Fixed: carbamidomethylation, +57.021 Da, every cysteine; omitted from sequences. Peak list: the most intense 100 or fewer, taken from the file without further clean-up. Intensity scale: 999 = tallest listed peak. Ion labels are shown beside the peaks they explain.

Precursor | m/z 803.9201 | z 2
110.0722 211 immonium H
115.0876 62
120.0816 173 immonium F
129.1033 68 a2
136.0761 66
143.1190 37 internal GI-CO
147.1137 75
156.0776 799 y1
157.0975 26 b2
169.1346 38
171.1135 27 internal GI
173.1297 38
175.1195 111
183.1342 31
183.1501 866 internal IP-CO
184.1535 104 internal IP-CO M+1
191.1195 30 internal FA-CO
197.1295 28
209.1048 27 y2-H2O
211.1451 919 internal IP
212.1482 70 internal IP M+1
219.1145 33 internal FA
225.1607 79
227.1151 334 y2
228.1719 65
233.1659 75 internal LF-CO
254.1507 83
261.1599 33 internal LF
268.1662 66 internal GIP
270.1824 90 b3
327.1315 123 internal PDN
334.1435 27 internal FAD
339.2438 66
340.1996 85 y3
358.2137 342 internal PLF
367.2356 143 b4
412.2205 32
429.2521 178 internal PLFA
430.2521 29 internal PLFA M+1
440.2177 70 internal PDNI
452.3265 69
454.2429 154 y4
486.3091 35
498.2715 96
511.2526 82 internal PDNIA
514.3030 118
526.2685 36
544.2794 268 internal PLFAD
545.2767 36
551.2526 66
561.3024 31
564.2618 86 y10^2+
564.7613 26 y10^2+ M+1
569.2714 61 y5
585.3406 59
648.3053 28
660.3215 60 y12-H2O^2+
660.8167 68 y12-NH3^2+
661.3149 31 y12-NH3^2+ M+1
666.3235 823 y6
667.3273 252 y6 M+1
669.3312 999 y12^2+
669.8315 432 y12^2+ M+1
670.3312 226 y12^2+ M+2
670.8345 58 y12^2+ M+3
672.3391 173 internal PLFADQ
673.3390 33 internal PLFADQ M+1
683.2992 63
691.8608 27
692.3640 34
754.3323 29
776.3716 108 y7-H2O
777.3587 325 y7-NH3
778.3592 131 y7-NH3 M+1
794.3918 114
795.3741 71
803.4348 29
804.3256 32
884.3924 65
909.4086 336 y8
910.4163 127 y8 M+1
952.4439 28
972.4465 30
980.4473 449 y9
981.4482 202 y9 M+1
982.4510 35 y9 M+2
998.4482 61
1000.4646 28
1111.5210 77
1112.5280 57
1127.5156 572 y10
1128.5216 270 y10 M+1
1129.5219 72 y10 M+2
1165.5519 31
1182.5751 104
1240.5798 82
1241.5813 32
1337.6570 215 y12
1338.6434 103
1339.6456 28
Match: VGIPLFADQPDNIAH
Confidence: 99%
Molecular formula: C73H111N19O22; Precursor mass error: +6.6 ppm; Explained intensity: 83%; From protein: UDP-glucuronosyltransferase 2B7 (UGT2B7, P16662); Protein positions: 391-405; Protein's organism: Homo sapiens

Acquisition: Biological source: Homo sapiens. The sample: method: Q Exactive, LC-MS/MS. Fragmentation was done with HCD.